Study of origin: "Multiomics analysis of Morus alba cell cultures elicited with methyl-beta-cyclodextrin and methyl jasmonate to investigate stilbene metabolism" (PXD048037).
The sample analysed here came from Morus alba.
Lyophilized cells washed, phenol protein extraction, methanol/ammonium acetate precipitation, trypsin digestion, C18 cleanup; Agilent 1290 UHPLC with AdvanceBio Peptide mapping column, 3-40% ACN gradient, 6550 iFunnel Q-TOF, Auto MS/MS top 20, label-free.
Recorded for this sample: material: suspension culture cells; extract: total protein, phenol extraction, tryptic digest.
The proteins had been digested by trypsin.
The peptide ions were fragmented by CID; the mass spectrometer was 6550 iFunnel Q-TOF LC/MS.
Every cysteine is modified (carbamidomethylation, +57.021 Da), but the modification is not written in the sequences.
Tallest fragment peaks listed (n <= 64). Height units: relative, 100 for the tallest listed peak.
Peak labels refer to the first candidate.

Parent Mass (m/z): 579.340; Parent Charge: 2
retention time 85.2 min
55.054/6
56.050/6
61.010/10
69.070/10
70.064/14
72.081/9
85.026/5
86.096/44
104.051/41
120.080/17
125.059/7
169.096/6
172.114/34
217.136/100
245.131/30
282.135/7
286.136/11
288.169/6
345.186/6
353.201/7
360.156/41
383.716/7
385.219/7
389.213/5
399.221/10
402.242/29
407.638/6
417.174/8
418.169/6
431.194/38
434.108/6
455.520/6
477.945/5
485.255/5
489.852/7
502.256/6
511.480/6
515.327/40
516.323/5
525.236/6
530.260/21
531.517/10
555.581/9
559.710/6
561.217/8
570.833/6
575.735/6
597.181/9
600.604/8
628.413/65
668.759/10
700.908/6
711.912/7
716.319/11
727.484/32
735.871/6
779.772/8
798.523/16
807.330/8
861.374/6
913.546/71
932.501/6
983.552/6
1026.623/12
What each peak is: 217.136 a(2)+; 913.546 y(8)+; 628.413 y(5)+; 86.096 imm. L/I; 360.156 b(3)+; 104.051 imm. M; 515.327 y(4)+; 431.194 b(4)+; 727.484 y(6)+; 245.131 b(2)+; 402.242 y(3)+; 530.260 b(5)+; 798.523 y(7)+; 1026.623 y(9)+; 286.136 internal-DAV; 399.221 internal-LDAV; 72.081 imm. V; 385.219 y(3)-NH3+; 570.833 precursor-NH3++; 983.552 b(9)+
Top hit: MLDAVLLNLR
Confidence: confident, 99%
Modifications: none
Molecular formula: C51H92N14O14S
Bonds covered: 8 of 9
Protein match: NADP-dependent alkenal double bond reductase P2 (L484_020362, W9S476)
Position in protein: 236-245
Residues the ladder does not order: N8-L9